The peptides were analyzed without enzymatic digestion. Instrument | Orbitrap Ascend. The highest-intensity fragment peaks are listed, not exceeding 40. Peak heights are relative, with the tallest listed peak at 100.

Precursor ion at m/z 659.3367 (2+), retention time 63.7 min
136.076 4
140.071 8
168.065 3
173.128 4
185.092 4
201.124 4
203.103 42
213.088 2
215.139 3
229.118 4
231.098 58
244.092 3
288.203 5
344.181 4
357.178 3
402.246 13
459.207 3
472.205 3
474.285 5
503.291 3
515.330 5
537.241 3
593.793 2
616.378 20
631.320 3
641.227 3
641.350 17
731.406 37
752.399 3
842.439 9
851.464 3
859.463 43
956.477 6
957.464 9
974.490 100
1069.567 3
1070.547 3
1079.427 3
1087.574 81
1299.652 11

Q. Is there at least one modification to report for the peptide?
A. No modifications to list.

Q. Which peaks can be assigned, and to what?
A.
| m/z | ion |
|---|---|
| 288.20 | y2 +RI |
| 402.25 | y3 +N |
| 515.33 | y4 +I |
| 616.38 | y5 +T |
| 731.41 | y6 +D |
| 859.46 | y7 +Q |
| 974.49 | y8 +D |
| 1087.57 | y9 +I |
| 231.10 | b2 +TE |
| 344.18 | b3 +I |
| 459.21 | b4 +D |
| 593.79 | b10^2 |
| 842.44 | y7-NH3 |
| 956.48 | y8-H2O |
| 957.46 | y8-NH3 |
| 1069.57 | y9-H2O |
| 1070.55 | y9-NH3 |
| 213.09 | b2-H2O |
| 203.10 | a2 |
| 201.12 | internal ID-CO |
| 215.14 | internal TI |
| 229.12 | internal ID |
| 244.09 | internal DQ |
| 357.18 | internal IDQ |
| 472.21 | internal IDQD |

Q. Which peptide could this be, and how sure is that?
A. TEIDQDTINRI
Match confidence: almost certain, 99%

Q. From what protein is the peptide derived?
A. Collagen alpha-2(VI) chain (COL6A2, P12110), residues 224 to 234.